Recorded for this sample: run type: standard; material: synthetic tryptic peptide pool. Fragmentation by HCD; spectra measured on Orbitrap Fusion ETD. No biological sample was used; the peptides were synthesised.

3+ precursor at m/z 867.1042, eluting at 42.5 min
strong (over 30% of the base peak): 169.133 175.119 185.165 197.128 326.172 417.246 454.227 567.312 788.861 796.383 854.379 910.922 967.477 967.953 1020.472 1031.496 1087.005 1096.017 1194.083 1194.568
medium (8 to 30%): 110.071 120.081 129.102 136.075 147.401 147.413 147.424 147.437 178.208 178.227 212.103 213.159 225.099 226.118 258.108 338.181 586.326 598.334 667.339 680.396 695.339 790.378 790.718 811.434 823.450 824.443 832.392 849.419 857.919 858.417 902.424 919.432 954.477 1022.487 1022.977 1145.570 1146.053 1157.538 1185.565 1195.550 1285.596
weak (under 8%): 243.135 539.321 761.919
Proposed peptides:
  LVPVEQLLMYQQHTSHYDLER (high)
PTMs: none
Precursor mass error: +0.3 ppm
Explained intensity: 79%
Bonds covered: 16 of 20
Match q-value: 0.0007
Precursor neutral mass: 2598.291 Da
Order not fixed by the main ion series: L1-V2, Y10-Q11, Y17-D18, L19-E20
Fragment ions: 110.071 (immonium H) | 136.075 (immonium Y) | 169.133 (VP-CO internal) | 175.119 (y1) | 185.165 (a2) | 197.128 (VP internal) | 213.159 (b2) | 225.099 (SH internal) | 243.135 (LE internal) | 258.108 (EQ internal) | 326.172 (PVE internal) | 417.246 (y3) | 454.227 (PVEQ internal) | 567.312 (PVEQL internal) | 680.396 (PVEQLL internal) | 695.339 (y5) | 788.861 (y12^2) | 796.383 (y19^3) | 832.392 (y6) | 854.379 (y13^2) | 910.922 (y14^2) | 919.432 (y7) | 967.477 (y15^2) | 1020.472 (y8) | 1022.487 (y16-H2O^2) | 1022.977 (y16-NH3^2) | 1031.496 (y16^2) | 1087.005 (y17-H2O^2) | 1096.017 (y17^2) | 1145.570 (y18^2) | 1146.053 (y18^2+i) | 1157.538 (y9) | 1185.565 (y19-NH3^2) | 1194.083 (y19^2) | 1194.568 (y19^2+i) | 1285.596 (y10)